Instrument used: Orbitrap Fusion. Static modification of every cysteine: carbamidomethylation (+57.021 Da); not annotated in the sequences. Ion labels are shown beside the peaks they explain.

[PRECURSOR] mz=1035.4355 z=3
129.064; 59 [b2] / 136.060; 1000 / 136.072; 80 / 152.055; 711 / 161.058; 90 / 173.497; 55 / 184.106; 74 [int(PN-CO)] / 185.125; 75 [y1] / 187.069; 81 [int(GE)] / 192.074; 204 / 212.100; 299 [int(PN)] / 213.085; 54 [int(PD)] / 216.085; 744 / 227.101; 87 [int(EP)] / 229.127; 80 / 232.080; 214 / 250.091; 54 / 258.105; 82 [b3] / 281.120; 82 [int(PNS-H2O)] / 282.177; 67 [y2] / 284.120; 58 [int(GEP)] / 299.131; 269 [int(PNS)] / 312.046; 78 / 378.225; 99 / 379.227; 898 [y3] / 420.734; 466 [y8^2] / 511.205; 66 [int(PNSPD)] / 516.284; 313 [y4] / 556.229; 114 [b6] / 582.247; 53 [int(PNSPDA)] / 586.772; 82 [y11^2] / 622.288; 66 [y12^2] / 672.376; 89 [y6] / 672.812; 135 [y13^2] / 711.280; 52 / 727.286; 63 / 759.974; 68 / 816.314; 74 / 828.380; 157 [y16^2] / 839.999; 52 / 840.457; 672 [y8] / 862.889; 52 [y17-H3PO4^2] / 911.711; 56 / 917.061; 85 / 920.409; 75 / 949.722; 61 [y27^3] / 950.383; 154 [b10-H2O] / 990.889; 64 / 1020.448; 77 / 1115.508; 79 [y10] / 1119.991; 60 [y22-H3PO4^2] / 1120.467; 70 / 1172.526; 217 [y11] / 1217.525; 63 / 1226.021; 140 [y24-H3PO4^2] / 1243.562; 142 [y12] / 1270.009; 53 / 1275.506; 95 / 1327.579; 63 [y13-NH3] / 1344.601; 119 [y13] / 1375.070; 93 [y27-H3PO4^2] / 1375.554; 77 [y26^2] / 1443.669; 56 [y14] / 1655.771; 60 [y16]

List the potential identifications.
AGEPNSPDAEEANS(+79.97)PDVTAGCDPAGVHPPR(+10.01)
Confidence in the match: 0.99